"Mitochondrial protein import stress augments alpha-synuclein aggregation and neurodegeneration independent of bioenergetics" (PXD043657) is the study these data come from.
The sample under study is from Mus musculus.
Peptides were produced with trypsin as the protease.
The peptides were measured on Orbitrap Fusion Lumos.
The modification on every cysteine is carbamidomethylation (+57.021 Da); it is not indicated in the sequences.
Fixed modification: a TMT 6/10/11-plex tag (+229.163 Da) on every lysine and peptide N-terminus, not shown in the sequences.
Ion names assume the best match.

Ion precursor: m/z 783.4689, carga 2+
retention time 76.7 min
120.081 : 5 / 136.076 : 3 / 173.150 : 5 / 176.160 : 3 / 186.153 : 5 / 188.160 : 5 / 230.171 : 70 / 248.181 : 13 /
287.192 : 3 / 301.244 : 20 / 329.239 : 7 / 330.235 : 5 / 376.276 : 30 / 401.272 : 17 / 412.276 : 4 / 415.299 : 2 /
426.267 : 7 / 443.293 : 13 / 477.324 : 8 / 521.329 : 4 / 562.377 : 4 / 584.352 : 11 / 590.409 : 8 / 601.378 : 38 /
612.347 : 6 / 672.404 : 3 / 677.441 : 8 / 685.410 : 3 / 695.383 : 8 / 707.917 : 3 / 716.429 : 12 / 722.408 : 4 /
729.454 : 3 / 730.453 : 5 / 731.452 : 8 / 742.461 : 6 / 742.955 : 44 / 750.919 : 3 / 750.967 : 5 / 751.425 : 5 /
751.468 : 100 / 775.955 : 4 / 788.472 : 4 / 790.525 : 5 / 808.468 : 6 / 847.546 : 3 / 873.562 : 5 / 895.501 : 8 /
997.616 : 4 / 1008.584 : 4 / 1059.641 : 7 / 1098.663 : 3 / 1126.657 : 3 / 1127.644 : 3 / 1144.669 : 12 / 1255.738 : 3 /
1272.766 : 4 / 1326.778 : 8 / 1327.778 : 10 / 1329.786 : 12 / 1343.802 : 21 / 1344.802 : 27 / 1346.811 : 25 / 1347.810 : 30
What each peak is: 376.276 y1 +K, 477.324 y2 +T, 590.409 y3 +L, 677.441 y4 +S, 790.525 y5 +L, 287.192 b1 +G, 443.293 b2 +R, 873.562 y6-CH4SO, 1059.641 y7-CH4SO, 426.267 b2-NH3, 612.347 b3-NH3, 1126.657 b8-CH4SO, 415.299 a2, 601.378 a3, 751.468 p-CH4SO^2, 230.171 whole tag
Peptide candidates:
- GRWM[Oxidation]LSLTK (99%)
Mods: oxidation on M4
Chemical formula: C65[13C]8H122N16[15N]2O17S
Calculated mass: 1564.9165 Da
Error: +4.3 ppm
Explained intensity: 43%
Bonds covered: 7 of 8
Residues the ladder does not order: W3-M4